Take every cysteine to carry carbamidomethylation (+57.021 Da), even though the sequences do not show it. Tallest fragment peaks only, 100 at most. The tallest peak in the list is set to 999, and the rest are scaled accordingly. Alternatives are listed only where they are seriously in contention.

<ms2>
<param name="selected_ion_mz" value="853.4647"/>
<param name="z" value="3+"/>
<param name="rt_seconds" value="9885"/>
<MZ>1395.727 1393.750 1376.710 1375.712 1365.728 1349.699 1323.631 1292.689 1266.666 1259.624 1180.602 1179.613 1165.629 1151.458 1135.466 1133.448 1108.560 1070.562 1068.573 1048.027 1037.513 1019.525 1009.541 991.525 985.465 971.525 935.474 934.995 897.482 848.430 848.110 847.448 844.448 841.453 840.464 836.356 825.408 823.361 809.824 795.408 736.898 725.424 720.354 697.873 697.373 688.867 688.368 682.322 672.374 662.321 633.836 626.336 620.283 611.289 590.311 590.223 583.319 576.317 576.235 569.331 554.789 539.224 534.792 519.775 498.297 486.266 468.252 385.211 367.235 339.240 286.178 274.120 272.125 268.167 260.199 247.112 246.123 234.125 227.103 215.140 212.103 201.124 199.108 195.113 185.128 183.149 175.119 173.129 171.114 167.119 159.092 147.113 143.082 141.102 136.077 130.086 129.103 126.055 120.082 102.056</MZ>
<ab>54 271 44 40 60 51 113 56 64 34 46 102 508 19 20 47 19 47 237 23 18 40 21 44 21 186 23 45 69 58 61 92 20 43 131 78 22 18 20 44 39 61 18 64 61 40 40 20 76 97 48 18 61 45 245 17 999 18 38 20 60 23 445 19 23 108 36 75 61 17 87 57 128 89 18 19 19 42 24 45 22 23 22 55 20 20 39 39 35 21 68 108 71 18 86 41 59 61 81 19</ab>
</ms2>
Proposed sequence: AAEILARDGPNALTPPPTTPEWIK (0.99)
Mods: none; Chemical formula: C116H184N30O35; Protein match: Sodium/potassium-transporting ATPase subunit alpha-1 (ATP1A1, P05023); Residues: 68-91; Species: Homo sapiens
Fragment matches: y10 2+ at 583.319 | y10 at 1165.629 | y9 2+ at 534.792 | b14 at 1393.750 | b12 2+ at 590.311 | y9 at 1068.573 | y8 at 971.525 | b8 at 840.464 | b3 at 272.125 | y1 at 147.113 | y8 2+ at 486.266 | b12 at 1179.613 | p-H2O 3+ at 847.448 | int. ALT-H2O at 268.167 | int. ALT at 286.178 | y5 at 672.374 | b4 at 385.211 | b2 at 143.082 | b9 at 897.482 | imm(W) at 159.092 | y11 at 1266.666 | b14 2+ iso1 at 697.873 | b7 at 725.424 | b14 2+ at 697.373 | b11 2+ at 554.789 | y1-H2O at 129.103 | b13 at 1292.689 | int. PP at 195.113 | y11 2+ at 633.836 | int. LT at 215.140 | b19-H2O 2+ at 934.995 | b14-NH3 at 1376.710 | y1-NH3 at 130.086 | b14-NH3 2+ at 688.867 | b14-H2O 2+ at 688.368 | b15-H2O 2+ at 736.898 | int. TP-CO at 171.114 | int. PE at 227.103 | b5 at 498.297 | int. TP at 199.108 | int. PN at 212.103 | int. PP-CO at 167.119 | b6 at 569.331 | int. LA at 185.128 | imm(E) at 102.056 | y2 at 260.199

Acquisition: The sample was sourced from Homo sapiens. Sample conditions: material: colorectal tissue, microdissected cells (FFPE); clinical group: adenoma. Peptides were produced with trypsin as the protease. Fragmentation method: HCD.